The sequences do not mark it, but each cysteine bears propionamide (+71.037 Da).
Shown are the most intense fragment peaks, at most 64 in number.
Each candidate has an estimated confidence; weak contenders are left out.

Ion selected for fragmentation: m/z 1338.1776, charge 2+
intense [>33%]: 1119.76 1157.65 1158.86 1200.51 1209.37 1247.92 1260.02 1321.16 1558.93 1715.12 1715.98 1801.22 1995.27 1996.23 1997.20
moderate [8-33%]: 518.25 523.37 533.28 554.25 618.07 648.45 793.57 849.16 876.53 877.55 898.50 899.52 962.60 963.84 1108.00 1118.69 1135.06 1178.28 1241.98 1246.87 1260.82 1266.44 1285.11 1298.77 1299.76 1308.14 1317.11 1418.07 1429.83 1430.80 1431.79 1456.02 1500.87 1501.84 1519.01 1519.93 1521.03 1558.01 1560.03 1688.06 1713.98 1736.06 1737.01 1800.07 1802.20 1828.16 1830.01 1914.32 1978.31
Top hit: SAYSSGKPAIGVGAGNTPAIIDDSADIK (good)
Modified residues: none; Theoretical neutral mass: 2674.3450 Da; Mass error: -1.6 ppm; Backbone bonds with an ion: 10 of 27; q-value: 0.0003; Protein match: Aldehyde-alcohol dehydrogenase (adhE1, Q184F6); Position in protein: 204-231; Organism: Clostridioides difficile
Assigned peaks: 533.28 = y5 | 648.45 = y6 | 876.53 = y8 | 877.55 = y8 isotope | 962.60 = b10 | 1118.69 = b12 | 1157.65 = y11 | 1158.86 = b13-NH3 | 1246.87 = b14 | 1418.07 = b16 | 1429.83 = y14 | 1430.80 = y14 isotope | 1500.87 = y15 | 1501.84 = b17-NH3 | 1519.01 = b17 | 1519.93 = b17 isotope | 1558.01 = y16 | 1713.98 = y18 | 1800.07 = b20 | 1995.27 = y21

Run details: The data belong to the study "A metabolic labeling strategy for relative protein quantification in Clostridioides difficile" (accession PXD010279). The biological source of the sample is Clostridioides difficile 630. The proteins were cleaved with trypsin. Fragmentation was carried out by CID, with LTQ Orbitrap Velos as the instrument. Fragment m/z values are accurate only to about 0.5.